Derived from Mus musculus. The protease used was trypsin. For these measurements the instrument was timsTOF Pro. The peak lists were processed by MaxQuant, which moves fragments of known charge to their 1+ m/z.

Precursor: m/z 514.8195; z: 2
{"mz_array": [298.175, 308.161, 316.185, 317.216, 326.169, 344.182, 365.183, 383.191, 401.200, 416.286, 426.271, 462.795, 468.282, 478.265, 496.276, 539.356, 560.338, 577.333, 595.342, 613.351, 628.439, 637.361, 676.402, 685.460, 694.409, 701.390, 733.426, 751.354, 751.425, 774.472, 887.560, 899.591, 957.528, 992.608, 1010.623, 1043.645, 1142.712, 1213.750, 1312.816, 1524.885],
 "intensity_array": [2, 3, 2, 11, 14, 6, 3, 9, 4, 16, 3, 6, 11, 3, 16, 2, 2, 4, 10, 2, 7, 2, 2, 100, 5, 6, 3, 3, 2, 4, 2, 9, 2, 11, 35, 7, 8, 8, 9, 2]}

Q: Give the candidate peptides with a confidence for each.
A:
- EK[hydroxyisobutyryl]GIVVGIK: 0.90

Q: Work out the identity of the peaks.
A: 298.175 b5-H2O^2+; 316.185 a2; 317.216 y3; 326.169 b2-H2O; 344.182 b2; 383.191 b3-H2O; 401.200 b3; 416.286 y4; 496.276 b4-H2O; 595.342 b5-H2O; 613.351 b5; 628.439 y6; 685.460 y7; 694.409 b6-H2O; 751.425 b7-H2O; 899.591 y8

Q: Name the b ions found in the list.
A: b2, b3 and b5.